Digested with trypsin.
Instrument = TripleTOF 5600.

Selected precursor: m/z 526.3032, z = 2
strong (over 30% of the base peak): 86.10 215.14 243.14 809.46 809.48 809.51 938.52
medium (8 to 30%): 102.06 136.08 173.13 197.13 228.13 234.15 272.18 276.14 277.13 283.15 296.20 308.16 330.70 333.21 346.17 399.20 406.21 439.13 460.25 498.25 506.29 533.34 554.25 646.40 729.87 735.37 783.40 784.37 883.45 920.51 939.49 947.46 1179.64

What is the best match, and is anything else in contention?
LEYLSLVSK, probability 99%

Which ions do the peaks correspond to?
86.10,imm. L/I
102.06,imm. E
136.08,imm. Y
215.14,a2
234.15,y2
243.14,b2
333.21,y3
406.21,b3
533.34,y5
646.40,y6
809.48,y7
920.51,y8-H2O
938.52,y8